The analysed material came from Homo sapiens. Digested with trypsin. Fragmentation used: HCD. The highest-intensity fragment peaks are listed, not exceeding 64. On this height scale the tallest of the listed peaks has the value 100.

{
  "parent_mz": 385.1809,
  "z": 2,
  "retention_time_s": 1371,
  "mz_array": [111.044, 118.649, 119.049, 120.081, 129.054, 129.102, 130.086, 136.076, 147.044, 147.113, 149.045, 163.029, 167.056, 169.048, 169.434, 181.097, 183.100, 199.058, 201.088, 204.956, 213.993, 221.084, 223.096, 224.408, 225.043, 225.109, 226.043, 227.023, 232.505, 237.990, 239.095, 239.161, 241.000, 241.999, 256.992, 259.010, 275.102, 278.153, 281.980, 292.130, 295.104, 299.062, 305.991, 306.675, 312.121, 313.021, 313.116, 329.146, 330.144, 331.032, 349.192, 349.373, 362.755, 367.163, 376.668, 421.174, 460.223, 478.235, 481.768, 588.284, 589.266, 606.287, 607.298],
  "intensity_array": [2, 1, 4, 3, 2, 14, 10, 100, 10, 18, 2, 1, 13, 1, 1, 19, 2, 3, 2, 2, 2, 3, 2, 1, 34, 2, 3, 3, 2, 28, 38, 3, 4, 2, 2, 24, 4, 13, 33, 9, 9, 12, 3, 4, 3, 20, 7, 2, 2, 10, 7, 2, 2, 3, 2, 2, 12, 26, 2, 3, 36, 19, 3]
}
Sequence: YQEAMK
Certainty: 0.98
Other contenders: -
Calculated mass: 768.3476 Da
Mass error: -0.5 ppm
Stretches of unproven order: none
Peak labels: 129.102: y1-18, 130.086: y1-17, 136.076: Imm-Y, 147.113: y1, 201.088: internal EA, 275.102: b2-17, 278.153: y2, 292.130: b2, 329.146: internal QEA, 349.192: y3, 376.668: p-17(2+), 421.174: b3, 460.223: y4-18, 478.235: y4, 588.284: y5-18, 589.266: y5-17, 606.287: y5